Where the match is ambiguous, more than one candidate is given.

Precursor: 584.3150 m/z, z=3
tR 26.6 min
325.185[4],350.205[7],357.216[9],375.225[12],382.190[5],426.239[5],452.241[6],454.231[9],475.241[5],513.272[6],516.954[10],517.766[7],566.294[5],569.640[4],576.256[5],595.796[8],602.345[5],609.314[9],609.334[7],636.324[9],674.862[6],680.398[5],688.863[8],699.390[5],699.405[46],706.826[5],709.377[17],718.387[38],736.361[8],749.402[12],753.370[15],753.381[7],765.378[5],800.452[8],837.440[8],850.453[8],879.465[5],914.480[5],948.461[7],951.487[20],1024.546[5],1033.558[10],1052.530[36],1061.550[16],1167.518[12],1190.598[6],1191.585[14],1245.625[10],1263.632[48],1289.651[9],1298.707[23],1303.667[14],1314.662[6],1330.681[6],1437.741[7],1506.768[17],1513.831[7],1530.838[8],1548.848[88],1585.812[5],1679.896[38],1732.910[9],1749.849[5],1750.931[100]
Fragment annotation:
y3 +EVK: 375.23
y5 +NI: 602.35
y6 +P: 699.41
y6++: 350.21
y7 +T: 800.45
y11: 1298.71
y12++ +H: 718.39
y13 +I: 1548.85
y13+++: 516.95
y14 +M: 1679.90
b5: 609.33
b7 +VE: 837.44
b8 +N: 951.49
b9 +T: 1052.53
b11 +PN: 1263.63
b12++ +I: 688.86
b13++ +E: 753.38
y3-H2O: 357.22
y9-H2O++: 513.27
y12-H2O++: 709.38
y13-H2O: 1530.84
b9-H2O++: 517.77
b10-H2O++: 566.29
b11-H2O: 1245.63
p: 1750.93
int. PNI: 325.19
int. MIH: 382.19
int. PNIE: 454.23
Potential peptides:
1. AMIHRVENTPNIEVK (confident, 99%)
Chemical formula: C75H127N23O23S
Calculated monoisotopic mass: 1749.9196 Da
Explained intensity: 67%
Protein match: Thioredoxin reductase (trxB, A0A3M7TGU9)
Species: Chryseobacterium nematophagum

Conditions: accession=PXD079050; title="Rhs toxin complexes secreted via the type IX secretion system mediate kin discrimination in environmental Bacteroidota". Origin (species): Chryseobacterium nematophagum. The sample: material: culture supernatant (secreted proteins); time: overnight culture; extract: TCA precipitation. The digesting enzyme was trypsin. The instrument in this experiment was timsTOF HT.